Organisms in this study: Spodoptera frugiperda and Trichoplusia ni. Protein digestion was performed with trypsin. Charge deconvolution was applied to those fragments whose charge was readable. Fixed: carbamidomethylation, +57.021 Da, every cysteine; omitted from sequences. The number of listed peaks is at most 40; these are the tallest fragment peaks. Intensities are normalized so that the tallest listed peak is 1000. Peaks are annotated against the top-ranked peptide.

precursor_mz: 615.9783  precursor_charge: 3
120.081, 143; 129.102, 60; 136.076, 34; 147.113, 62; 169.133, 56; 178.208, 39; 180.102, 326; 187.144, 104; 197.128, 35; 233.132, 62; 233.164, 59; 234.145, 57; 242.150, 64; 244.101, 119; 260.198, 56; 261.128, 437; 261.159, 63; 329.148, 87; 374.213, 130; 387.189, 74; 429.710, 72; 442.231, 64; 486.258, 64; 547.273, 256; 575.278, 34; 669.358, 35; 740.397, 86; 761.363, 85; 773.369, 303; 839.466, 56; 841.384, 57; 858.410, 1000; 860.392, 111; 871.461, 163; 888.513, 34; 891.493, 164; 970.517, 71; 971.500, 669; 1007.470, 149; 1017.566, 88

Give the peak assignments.
120.081 imm. F | 129.102 y1-H2O | 147.113 y1 | 234.145 y2 | 329.148 b3 | 387.189 y7(2+) | 442.231 b4 | 547.273 y5 | 669.358 b6 | 740.397 b7 | 773.369 y7 | 839.466 b8 | 1007.470 y9

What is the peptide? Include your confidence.
- AEQIVQAVFSPEPTDSK (99%)